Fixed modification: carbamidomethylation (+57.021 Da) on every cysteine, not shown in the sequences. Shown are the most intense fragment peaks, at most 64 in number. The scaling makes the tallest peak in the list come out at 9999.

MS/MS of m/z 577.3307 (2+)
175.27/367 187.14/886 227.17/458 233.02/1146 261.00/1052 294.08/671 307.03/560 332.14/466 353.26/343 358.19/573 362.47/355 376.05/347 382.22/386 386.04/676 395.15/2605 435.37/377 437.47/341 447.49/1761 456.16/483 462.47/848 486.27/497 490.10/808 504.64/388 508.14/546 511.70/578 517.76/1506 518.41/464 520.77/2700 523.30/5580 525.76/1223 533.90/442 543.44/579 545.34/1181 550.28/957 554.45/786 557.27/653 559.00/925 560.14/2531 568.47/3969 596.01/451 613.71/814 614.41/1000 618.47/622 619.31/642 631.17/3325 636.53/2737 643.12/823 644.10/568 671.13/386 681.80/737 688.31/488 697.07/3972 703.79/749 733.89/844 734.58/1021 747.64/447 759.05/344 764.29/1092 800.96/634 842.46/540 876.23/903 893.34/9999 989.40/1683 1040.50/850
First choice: LFEQLGATFK (very strong)
Share of listed intensity explained: 51%
Protein: Glutaredoxin-C6 (GRXC6, P55142)
Precursor neutral mass: 1152.647 Da
Residues whose order the peaks leave open: Q4-L5, F9-K10
Labelled peaks:
175.27/367[unassigned] 187.14/886[unassigned] 227.17/458[unassigned] 233.02/1146[a2] 261.00/1052[b2] 294.08/671[y2] 307.03/560[unassigned] 332.14/466[unassigned] 353.26/343[unassigned] 358.19/573[unassigned] 362.47/355[unassigned] 376.05/347[unassigned] 382.22/386[unassigned] 386.04/676[unassigned] 395.15/2605[y3] 435.37/377[unassigned] 437.47/341[unassigned] 447.49/1761[y8^2+] 456.16/483[unassigned] 462.47/848[unassigned] 486.27/497[unassigned] 490.10/808[a4] 504.64/388[unassigned] 508.14/546[unassigned] 511.70/578[unassigned] 517.76/1506[unassigned] 518.41/464[unassigned] 520.77/2700[y9^2+] 523.30/5580[y5] 525.76/1223[unassigned] 533.90/442[unassigned] 543.44/579[unassigned] 545.34/1181[unassigned] 550.28/957[unassigned] 554.45/786[unassigned] 557.27/653[unassigned] 559.00/925[unassigned] 560.14/2531[unassigned] 568.47/3969[parent-H2O^2+] 596.01/451[unassigned] 613.71/814[unassigned] 614.41/1000[unassigned] 618.47/622[unassigned] 619.31/642[y6-NH3] 631.17/3325[b5] 636.53/2737[unassigned] 643.12/823[unassigned] 644.10/568[unassigned] 671.13/386[b6-NH3] 681.80/737[unassigned] 688.31/488[b6] 697.07/3972[unassigned] 703.79/749[unassigned] 733.89/844[unassigned] 734.58/1021[unassigned] 747.64/447[unassigned] 759.05/344[unassigned] 764.29/1092[y7] 800.96/634[unassigned] 842.46/540[b8-H2O] 876.23/903[unassigned] 893.34/9999[y8] 989.40/1683[b9-H2O] 1040.50/850[y9]

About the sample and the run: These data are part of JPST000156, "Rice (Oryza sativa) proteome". The sample under study is from Oryza sativa. Tryptic digests of cultured rice cell proteins, optionally fractionated by SCX or IEF; nanoLC-MS/MS on an LTQ Orbitrap hybrid ion trap-orbitrap. Recorded for this sample: material: undifferentiated cultured cells; extract: tryptic digest; fraction: SCX fraction 5. Proteins were proteolysed with trypsin. Note that the instrument was LTQ Orbitrap. MS2 resolution: low (0.5 m/z tolerance).